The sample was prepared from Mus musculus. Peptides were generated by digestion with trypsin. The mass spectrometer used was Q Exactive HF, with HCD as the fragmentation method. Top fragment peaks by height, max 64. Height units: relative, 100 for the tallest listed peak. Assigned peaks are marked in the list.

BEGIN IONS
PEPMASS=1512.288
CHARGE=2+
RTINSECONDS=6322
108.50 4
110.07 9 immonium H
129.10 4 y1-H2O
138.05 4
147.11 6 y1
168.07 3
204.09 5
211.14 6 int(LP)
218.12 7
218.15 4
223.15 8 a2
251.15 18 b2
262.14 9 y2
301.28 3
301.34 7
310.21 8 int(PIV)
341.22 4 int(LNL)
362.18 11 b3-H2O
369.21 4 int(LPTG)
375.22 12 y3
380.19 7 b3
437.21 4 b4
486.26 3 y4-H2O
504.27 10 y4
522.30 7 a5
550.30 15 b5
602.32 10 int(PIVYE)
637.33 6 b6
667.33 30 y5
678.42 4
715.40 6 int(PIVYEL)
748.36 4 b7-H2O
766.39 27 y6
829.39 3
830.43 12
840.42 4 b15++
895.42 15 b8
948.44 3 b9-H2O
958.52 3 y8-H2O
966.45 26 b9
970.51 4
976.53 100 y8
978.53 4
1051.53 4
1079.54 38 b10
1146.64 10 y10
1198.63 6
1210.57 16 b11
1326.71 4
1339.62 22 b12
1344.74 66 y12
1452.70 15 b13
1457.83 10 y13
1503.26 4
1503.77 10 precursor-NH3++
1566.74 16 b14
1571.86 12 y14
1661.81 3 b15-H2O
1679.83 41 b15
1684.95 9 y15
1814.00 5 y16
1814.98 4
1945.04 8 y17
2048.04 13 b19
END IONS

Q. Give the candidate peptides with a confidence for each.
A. HLEGLSEEAIMELNLPTGIPIVYELDK
Estimated probability: 99%

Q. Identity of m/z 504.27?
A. The peak at m/z 504.27 is the ion y4, which here means the last 4 residues (ELDK), charge 1+.

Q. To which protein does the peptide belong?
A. Phosphoglycerate mutase 1 (Pgam1, Q9DBJ1), residues 196 to 222.